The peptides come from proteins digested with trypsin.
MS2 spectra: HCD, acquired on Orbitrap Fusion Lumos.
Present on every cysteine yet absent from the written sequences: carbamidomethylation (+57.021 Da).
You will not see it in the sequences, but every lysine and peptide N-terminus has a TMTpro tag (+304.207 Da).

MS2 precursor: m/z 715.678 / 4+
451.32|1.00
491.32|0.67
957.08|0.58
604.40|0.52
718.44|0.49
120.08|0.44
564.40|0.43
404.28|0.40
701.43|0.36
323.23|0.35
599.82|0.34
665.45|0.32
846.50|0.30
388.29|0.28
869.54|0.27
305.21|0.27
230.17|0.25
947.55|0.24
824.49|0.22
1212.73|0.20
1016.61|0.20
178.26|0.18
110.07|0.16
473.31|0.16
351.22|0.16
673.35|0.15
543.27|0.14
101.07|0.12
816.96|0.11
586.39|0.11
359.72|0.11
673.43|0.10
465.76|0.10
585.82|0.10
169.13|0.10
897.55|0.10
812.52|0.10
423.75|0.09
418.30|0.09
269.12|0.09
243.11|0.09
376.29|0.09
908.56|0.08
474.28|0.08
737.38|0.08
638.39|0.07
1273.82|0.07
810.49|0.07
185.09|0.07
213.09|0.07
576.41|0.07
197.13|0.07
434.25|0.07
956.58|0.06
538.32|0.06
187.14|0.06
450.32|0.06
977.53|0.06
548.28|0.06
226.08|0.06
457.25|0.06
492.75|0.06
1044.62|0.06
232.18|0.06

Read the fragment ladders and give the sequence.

The precursor at m/z 715.678 with charge 4+ has a neutral mass of 2858.683 Da.

The y ladder begins at 19.018 (water plus a proton) and is read from the C-terminus:
y1 451.32: +432.30 = K(+304.21)
y2 564.40: +113.08 = L/I
y3 665.45: +101.05 = T
y4 812.52: +147.07 = F
y5 869.54: +57.02 = G
y6 1016.61: +147.07 = F
y8 1212.73: +196.12 = tentatively P + V, order unknown
Whole peptide (MH+) minus the last y ion: 1646.96 = an open gap

The b series goes from the N-terminus, and its starting value is a proton (1.007):
b1 404.28: +403.27 = V with the terminal +304.21
b2 491.32: +87.04 = S
b3 604.40: +113.08 = L/I
b4 718.44: +114.04 = N
b5 846.50: +128.06 = Q
b6 947.55: +101.05 = T

Across the two ladders, b 947.55 to the complement of y 1212.73: 700.42 = an open gap

Reading, N- to C-terminus: VSLNQT[700.42 Da][196.12 Da]FGFTLK (unresolved stretches are given as masses). L stands for leucine or isoleucine, which have the same mass.

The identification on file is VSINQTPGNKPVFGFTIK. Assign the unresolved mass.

700.42: PGNK[TMTpro], 700.419 by calculation
196.12: PV, 196.121 by calculation
Whole peptide: calculated 2858.684 Da, measured 2858.683.

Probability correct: 99%
What each peak is:
101.07: imm Q
120.08: imm F
169.13: int(PV-28)
197.13: int(PV)
243.11: int(NQ)
269.12: int(PGN)
305.21: tag ion
376.29: a1
404.28: b1
451.32: y1
473.31: b2-18
491.32: b2
548.28: int(PVFGF)
564.40: y2
576.41: a3
586.39: b3-18
604.40: b3
638.39: y12^3+
665.45: y3
701.43: int(PGNK)
718.44: b4
812.52: y4
824.49: b10^2+
846.50: b5
869.54: y5
897.55: int(PGNKPV)
908.56: y11^2+
947.55: b6
957.08: y12^2+
1016.61: y6
1212.73: y8